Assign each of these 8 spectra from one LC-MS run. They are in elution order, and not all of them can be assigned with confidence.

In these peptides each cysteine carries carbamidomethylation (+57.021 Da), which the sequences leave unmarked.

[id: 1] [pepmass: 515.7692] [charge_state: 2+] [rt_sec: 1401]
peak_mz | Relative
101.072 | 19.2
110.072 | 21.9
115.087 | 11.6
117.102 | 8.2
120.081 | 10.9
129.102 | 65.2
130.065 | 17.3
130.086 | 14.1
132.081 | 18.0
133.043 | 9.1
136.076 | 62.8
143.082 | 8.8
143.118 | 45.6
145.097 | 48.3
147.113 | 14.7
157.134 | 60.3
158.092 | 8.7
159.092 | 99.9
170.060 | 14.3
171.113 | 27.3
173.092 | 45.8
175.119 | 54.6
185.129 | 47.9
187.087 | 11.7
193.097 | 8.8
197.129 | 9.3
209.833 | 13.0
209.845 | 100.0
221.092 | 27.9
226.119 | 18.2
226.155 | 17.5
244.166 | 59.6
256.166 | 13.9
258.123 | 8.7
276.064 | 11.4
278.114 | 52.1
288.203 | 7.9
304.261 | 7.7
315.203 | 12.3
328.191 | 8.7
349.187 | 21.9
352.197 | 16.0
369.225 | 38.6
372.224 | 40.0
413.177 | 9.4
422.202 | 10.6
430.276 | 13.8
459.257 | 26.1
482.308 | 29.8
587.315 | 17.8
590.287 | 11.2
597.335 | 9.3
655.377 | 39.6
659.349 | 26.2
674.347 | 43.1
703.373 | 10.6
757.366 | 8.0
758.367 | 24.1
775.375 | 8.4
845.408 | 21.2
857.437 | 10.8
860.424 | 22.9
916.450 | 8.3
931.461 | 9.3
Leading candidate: VAWSGNTAPK - 99%
Specificity: one end was not made by the enzyme
Annotation: 129.102 = y1-H2O; 130.086 = y1-NH3; 143.118 = a2; 147.113 = y1; 159.092 = immonium W; 171.113 = b2; 226.155 = y2-H2O; 244.166 = y2; 315.203 = y3; 422.202 = y8-NH3²⁺; 587.315 = y6; 674.347 = y7; 860.424 = y8; 931.461 = y9

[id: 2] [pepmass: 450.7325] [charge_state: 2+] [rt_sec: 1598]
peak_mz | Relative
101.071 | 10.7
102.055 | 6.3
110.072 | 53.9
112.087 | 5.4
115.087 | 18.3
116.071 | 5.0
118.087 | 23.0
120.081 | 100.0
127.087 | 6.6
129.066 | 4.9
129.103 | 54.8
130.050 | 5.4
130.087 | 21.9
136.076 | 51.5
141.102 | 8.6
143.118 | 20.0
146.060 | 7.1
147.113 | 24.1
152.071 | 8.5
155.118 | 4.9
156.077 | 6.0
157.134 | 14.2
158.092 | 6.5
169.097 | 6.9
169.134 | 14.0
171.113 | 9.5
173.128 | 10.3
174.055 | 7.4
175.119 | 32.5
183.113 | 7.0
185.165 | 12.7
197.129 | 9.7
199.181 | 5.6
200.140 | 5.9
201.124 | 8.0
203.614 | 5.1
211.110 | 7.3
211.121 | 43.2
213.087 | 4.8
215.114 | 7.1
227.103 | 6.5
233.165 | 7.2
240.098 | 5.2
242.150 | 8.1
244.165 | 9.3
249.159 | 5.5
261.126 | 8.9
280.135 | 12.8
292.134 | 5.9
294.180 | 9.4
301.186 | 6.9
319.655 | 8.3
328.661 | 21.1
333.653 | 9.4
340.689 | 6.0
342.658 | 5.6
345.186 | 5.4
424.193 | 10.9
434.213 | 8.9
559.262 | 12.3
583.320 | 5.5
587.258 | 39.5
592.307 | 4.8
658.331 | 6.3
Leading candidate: TGAHGYPVV - 65%
Annotation: 110.072 = immonium H; 118.087 = y1; 136.076 = immonium Y; 333.653 = b7-H2O²⁺; 342.658 = b7²⁺; 424.193 = b5; 559.262 = a6; 587.258 = b6

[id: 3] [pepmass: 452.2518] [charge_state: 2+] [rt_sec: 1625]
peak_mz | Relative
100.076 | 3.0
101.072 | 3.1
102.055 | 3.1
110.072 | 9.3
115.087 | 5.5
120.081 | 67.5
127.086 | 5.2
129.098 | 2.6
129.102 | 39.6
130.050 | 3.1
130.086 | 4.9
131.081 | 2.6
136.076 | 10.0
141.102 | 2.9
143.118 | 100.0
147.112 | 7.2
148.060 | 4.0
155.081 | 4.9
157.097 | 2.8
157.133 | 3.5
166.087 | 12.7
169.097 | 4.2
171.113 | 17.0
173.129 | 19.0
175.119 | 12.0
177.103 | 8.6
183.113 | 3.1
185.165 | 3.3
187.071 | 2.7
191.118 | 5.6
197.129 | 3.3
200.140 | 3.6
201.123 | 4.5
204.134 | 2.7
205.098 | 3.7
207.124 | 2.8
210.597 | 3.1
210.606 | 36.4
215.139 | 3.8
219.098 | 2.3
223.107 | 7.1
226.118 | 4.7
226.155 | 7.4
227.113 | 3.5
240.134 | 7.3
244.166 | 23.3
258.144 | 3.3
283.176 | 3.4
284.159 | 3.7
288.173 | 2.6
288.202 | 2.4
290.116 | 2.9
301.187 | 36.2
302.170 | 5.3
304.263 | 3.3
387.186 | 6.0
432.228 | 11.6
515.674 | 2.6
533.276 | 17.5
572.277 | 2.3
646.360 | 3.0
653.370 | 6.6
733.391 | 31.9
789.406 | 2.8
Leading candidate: AVSITMGPK - 99%
Specificity: one end was not made by the enzyme
Annotation: 127.086 = int GP-CO; 129.102 = y1-H2O; 130.086 = y1-NH3; 143.118 = a2; 147.112 = y1; 155.081 = int GP; 171.113 = b2; 173.129 = int SI-CO; 183.113 = int SI-H2O; 197.129 = int IT-H2O; 201.123 = int SI; 215.139 = int IT; 226.155 = y2-H2O; 240.134 = b3-H2O; 244.166 = y2; 258.144 = b3; 283.176 = y3-H2O; 284.159 = y3-NH3; 290.116 = int TMG; 301.187 = y3; 302.170 = int SIT; 432.228 = y4; 533.276 = y5; 646.360 = y6; 733.391 = y7

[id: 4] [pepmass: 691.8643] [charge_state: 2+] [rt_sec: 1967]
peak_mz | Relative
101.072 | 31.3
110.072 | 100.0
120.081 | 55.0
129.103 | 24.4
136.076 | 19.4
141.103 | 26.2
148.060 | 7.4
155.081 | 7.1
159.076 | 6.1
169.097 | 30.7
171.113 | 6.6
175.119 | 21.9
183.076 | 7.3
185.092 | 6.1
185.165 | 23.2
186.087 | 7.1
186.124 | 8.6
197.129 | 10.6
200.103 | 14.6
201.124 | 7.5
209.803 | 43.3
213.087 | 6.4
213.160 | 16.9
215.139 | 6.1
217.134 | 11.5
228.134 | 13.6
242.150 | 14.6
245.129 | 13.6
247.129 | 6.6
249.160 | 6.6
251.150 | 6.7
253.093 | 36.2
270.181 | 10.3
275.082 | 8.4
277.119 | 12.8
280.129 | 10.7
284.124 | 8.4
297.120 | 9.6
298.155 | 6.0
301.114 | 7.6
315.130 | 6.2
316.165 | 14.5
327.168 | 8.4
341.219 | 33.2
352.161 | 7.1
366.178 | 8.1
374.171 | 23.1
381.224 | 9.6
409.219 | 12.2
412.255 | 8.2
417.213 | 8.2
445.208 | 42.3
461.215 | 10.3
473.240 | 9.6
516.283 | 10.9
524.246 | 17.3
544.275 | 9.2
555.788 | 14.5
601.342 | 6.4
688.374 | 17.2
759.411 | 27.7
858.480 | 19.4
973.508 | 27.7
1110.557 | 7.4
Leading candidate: ASIHDVASAVANAR with an M+1 precursor - 99%
Annotation: 110.072 = immonium H; 159.076 = b2; 175.119 = y1; 242.150 = int AVA; 352.161 = int HDV; 366.178 = int IHD; 381.224 = a4; 409.219 = b4; 524.246 = b5; 555.788 = y11²⁺; 601.342 = y6; 688.374 = y7; 759.411 = y8; 858.480 = y9; 973.508 = y10; 1110.557 = y11

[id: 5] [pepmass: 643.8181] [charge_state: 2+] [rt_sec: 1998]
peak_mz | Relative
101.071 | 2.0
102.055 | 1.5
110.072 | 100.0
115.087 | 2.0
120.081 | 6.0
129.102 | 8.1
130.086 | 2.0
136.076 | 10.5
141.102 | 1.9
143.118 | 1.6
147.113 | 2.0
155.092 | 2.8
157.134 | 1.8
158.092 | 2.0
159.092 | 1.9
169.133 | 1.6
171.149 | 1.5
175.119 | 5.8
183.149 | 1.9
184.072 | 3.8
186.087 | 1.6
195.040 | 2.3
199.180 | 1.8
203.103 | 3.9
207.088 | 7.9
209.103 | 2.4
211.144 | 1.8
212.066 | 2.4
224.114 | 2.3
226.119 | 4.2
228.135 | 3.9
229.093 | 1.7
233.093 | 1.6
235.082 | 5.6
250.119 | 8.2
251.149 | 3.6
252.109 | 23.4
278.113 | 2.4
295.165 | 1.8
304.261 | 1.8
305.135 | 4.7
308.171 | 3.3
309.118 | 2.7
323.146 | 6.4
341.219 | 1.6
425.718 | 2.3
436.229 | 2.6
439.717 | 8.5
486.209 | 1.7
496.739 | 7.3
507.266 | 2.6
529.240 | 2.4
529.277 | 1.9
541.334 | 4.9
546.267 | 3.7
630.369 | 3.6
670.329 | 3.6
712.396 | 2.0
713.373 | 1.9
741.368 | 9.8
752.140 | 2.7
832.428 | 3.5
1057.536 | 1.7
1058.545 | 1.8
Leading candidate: HNALAYAHNYL - 99%
Specificity: one end was not made by the enzyme
Annotation: 110.072 = immonium H; 136.076 = immonium Y; 158.092 = int NA-CO; 186.087 = int NA; 209.103 = int AH; 224.114 = a2; 235.082 = b2-NH3; 250.119 = int NY-CO; 252.109 = b2; 278.113 = int NY; 295.165 = y2; 305.135 = b3-H2O; 323.146 = b3; 436.229 = b4; 439.717 = b8²⁺; 486.209 = int YAHN; 496.739 = b9²⁺; 507.266 = b5; 529.240 = y4-NH3; 546.267 = y4; 670.329 = b6; 713.373 = a7; 741.368 = b7

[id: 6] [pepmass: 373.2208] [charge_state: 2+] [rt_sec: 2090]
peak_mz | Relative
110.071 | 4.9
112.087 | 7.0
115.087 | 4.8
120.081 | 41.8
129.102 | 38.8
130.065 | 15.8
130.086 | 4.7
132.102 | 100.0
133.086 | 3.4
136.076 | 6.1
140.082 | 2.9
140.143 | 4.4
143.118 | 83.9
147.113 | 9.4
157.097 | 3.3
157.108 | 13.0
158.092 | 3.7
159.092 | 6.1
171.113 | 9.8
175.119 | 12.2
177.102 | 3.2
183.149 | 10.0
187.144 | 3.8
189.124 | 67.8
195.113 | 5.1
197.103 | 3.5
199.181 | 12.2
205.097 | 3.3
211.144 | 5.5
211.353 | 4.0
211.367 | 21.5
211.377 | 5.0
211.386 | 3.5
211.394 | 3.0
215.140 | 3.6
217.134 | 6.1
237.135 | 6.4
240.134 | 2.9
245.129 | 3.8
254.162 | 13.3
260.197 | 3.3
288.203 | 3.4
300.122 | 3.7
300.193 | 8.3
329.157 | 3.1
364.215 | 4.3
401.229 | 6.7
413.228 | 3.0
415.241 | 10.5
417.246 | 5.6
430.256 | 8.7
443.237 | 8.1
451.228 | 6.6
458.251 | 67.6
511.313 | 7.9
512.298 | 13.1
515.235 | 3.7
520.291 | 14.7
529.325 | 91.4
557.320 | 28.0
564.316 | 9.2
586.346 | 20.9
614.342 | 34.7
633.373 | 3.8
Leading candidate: RPFGVGL - 95%
Specificity: one end was not made by the enzyme
Annotation: 112.087 = immonium R-NH3; 120.081 = immonium F; 132.102 = y1; 171.113 = y2-H2O; 189.124 = y2; 237.135 = b2-NH3; 254.162 = b2; 364.215 = prec-H2O²⁺; 401.229 = b3; 430.256 = a4; 458.251 = b4; 529.325 = a5; 557.320 = b5; 586.346 = a6; 614.342 = b6

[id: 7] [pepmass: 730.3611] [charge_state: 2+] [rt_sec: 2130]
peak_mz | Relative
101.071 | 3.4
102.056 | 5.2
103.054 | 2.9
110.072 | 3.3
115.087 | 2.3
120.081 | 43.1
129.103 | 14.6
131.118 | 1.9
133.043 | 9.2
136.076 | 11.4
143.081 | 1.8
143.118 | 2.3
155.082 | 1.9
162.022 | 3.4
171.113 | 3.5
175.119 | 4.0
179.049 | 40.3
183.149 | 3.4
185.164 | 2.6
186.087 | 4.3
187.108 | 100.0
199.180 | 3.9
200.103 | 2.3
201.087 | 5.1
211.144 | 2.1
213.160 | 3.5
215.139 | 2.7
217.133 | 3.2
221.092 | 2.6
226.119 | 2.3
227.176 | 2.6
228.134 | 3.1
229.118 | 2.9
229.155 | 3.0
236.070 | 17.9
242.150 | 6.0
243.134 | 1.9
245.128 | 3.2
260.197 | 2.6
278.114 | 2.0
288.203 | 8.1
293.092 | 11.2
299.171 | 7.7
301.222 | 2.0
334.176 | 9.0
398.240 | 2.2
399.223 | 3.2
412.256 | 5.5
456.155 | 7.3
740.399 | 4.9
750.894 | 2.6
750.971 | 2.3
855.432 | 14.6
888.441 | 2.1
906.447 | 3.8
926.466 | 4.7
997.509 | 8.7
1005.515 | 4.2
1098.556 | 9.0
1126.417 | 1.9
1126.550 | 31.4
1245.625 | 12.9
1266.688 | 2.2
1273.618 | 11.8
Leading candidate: AANIRVDDAAEFPA - 99%
Specificity: one end was not made by the enzyme
Annotation: 102.056 = immonium E; 115.087 = a2; 120.081 = immonium F; 143.081 = b2; 186.087 = int AN; 187.108 = y2; 201.087 = int AE; 217.133 = int FP-CO; 228.134 = int NI; 245.128 = int FP; 299.171 = int ANI; 334.176 = y3; 740.399 = b7; 855.432 = b8; 926.466 = b9; 997.509 = b10; 1098.556 = a11; 1126.550 = b11; 1245.625 = a12; 1273.618 = b12

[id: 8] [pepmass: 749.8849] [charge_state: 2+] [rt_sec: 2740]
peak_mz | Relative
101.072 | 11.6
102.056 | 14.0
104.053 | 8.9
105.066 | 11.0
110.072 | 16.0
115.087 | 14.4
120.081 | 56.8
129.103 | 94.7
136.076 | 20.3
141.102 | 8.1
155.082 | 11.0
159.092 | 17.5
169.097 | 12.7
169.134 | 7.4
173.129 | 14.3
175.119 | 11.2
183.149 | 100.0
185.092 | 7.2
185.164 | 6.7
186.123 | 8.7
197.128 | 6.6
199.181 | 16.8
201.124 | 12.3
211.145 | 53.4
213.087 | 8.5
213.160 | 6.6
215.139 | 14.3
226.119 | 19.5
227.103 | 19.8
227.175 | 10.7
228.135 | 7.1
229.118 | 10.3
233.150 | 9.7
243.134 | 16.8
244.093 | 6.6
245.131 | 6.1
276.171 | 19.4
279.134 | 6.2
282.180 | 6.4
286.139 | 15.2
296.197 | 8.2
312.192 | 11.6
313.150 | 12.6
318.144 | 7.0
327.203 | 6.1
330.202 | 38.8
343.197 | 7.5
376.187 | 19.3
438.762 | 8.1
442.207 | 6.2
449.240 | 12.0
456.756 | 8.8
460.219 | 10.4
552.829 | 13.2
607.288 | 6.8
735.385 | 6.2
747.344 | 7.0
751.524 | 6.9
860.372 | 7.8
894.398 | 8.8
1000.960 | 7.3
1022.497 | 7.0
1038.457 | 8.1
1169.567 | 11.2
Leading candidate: FKPQSFFGTEPIT - 65%
Annotation: 101.072 = immonium Q; 102.056 = y1-H2O; 120.081 = immonium F; 215.139 = y2-H2O; 233.150 = y2; 276.171 = b2; 312.192 = y3-H2O; 330.202 = y3; 735.385 = b6; 1169.567 = b10

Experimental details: The analysed material came from Macrostomum lignano. Sample details: strain: DV1. Protein digestion was performed with trypsin. The instrument in this experiment was Q Exactive; ions were fragmented by HCD.